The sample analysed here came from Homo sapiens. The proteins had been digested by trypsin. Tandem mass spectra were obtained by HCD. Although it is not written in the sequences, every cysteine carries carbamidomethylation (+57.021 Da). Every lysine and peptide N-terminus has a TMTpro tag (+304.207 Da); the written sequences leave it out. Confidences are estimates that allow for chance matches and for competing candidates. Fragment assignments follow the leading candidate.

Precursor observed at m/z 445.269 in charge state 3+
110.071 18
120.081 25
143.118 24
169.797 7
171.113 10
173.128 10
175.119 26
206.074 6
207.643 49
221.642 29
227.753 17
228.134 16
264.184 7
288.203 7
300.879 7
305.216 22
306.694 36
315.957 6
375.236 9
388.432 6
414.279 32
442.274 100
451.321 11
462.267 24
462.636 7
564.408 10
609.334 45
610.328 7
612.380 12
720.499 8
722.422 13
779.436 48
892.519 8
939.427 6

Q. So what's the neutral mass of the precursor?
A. 1332.785 Da, where the mass equals 3 times (m/z − 1.00728).

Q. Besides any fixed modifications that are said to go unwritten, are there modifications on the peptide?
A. No.

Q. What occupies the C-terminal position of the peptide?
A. It is arginine (R).

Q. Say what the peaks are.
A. 110.071 [imm. H] | 120.081 [imm. F] | 143.118 [int IG-CO] | 171.113 [int IG] | 175.119 [y1] | 221.642 [b1 2+] | 288.203 [y2] | 305.216 [whole tag] | 306.694 [b3 2+] | 375.236 [y3] | 414.279 [a1] | 442.274 [b1] | 462.267 [y4] | 609.334 [y5] | 612.380 [b3] | 722.422 [y6] | 779.436 [y7] | 892.519 [y8]

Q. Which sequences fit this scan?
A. HIGLFSSLR (prob. 99%)

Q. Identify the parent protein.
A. GPI-N-acetylgalactosamine transferase PGAP4 (PGAP4, Q9BRR3), residues 387 to 395.